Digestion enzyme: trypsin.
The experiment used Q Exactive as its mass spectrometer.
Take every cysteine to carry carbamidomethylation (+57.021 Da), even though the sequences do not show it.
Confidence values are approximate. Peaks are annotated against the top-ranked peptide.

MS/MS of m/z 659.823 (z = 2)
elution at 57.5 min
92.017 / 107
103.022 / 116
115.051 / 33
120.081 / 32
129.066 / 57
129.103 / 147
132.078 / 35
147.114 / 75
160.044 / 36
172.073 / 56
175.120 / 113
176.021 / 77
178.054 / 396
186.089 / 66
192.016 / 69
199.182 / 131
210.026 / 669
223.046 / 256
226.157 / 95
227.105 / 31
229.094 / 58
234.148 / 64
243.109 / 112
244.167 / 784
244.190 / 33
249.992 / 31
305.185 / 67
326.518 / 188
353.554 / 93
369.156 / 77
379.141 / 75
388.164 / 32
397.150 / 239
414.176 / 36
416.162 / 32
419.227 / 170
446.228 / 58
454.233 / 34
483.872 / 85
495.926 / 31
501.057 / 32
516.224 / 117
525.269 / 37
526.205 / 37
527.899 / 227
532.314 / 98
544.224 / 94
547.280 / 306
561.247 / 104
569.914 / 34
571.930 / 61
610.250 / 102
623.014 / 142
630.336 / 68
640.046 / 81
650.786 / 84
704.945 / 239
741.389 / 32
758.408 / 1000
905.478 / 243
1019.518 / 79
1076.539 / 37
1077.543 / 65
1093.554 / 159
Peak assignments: 147.114: y1+ +K | 234.148: y2+ +S | 305.185: y3+ +A | 419.227: y4+ +N | 532.314: y5+ +I | 758.408: y7+ +PE | 905.478: y8+ +F | 1019.518: y9+ +N | 1076.539: y10+ +G | 129.066: b2+ +AG | 186.089: b3+ +G | 243.109: b4+ +G | 414.176: b6+ +GN | 561.247: b7+ +F | 129.103: y1-H2O+ | 741.389: y7-NH3+ | 397.150: b6-NH3+ | 544.224: b7-NH3+ | 172.073: int GGG | 229.094: int GGN | 454.233: int PEIN | 525.269: int PEINA | 120.081: immonium F
Candidate peptides:
1) AGGGGNFPEINASK | confident, 99%
Modified residues: none | Backbone bonds with an ion: 11 of 13 | Precursor neutral mass: 1317.631 Da | Order taken from the database: A1-G2, P8-E9